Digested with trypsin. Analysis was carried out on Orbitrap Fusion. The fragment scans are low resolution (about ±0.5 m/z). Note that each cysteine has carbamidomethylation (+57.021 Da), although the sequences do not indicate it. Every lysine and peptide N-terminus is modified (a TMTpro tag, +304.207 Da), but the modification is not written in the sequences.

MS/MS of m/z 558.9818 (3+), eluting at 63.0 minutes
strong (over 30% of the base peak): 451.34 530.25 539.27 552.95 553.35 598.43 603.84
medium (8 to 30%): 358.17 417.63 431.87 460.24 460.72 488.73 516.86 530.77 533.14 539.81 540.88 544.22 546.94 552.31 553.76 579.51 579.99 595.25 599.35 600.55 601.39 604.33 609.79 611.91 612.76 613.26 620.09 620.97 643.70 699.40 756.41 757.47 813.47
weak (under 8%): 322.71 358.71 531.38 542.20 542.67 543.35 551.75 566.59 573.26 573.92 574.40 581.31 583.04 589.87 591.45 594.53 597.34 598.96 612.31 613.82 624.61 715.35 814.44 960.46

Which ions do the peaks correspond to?
322.71: b3^2 | 358.17: b4^2 | 431.87: b5^2 | 451.34: y1 | 460.24: b6^2 | 488.73: b7^2 | 530.25: b8-18^2 | 539.27: b8^2 | 551.75: y8^2 | 552.95: precursor-18^3 | 573.26: b2 | 581.31: y2-17 | 598.43: y2 | 603.84: b9-18^2 | 612.76: b9^2 | 699.40: y3 | 715.35: b4 | 756.41: y4 | 757.47: y4 isotope | 813.47: y5 | 814.44: y5 isotope | 960.46: y6

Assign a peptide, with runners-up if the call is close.
MHAAFGGTFK (high)

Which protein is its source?
Phospholipid transfer protein (PLTP, F6RAY8), residues 173 to 182; number of other genes with the same peptide: 1.